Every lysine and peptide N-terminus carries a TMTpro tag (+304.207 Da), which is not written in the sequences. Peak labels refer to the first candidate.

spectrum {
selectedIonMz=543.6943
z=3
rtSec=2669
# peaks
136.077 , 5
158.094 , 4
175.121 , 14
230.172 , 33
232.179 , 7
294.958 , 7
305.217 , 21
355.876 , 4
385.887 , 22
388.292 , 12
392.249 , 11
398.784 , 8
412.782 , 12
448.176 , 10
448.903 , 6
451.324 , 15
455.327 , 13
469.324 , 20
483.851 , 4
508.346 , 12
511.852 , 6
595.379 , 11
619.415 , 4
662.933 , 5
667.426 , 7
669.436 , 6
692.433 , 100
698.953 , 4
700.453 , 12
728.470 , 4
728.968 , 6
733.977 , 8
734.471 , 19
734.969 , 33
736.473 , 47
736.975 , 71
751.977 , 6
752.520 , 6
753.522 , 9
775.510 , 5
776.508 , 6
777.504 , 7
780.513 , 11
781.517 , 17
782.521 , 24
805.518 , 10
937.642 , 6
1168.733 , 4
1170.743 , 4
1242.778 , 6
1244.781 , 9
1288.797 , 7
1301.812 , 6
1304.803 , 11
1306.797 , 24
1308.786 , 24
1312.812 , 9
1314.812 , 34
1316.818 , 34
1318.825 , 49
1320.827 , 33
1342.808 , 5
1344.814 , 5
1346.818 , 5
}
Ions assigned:
451.324  y1
508.346  y2
595.379  y3
692.433  y4
805.518  y5
619.415  y6^2
392.249  b1
412.782  b2^2
937.642  b3
469.324  b3^2
305.217  intact tag
Likeliest peptide: SKLPSGK, 99%
Elemental formula: C55[13C]21H132N12[15N]6O19
Bond coverage: 6 of 6
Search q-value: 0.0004
Order not shown by the fragments: none

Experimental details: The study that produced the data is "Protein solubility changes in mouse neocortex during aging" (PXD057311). Sample from Mus musculus. Experimental condition: run type: fraction series; material: neocortex; fraction: basic pH fraction 30. Proteins were subjected to digestion with trypsin. MS/MS on Orbitrap Exploris 480, fragmentation by HCD.